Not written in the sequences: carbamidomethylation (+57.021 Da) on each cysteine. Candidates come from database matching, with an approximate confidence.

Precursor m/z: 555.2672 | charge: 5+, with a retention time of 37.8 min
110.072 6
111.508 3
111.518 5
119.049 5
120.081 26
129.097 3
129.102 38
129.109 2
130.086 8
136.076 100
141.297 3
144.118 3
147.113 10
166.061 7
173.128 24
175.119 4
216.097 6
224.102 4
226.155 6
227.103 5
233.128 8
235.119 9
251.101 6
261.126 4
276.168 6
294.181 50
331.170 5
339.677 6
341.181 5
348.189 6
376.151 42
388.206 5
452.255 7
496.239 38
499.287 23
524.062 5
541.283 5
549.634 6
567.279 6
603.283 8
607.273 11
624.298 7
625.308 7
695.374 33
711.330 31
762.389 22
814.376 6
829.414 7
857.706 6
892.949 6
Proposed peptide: KPKDPEPPEKEFTPYDYSQSDFK
Certainty: 90%
Could also be: none in contention
PTMs: none
Calculated monoisotopic mass: 2771.2966 Da
Share of listed intensity explained: 75%
Bond coverage: 8 of 22
Taxon: Homo sapiens
Measured neutral mass: 2771.300 Da
Interpreted peaks: 136.076 immonium Y | 294.181 y2 | 376.151 internal PYD | 496.239 y4 | 129.102 y1-H2O | 695.374 b6 | 711.330 y6 | 120.081 immonium F | 762.389 b13(2+) | 607.273 y5-NH3 | 147.113 y1 | 130.086 y1-NH3 | 233.128 internal PY-CO | 452.255 b4-NH3 | 624.298 y5 | 339.677 b6-NH3(2+) | 251.101 internal YS | 567.279 internal PKDPE | 216.097 internal SQ | 226.155 b2 | 276.168 y2-H2O | 348.189 b6(2+) | 341.181 internal PKD | 227.103 internal PE | 388.206 b7-NH3(2+) | 261.126 internal PY

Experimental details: The sample derives from Homo sapiens. The protein sample was treated with trypsin for digestion. How were the ions fragmented? By HCD.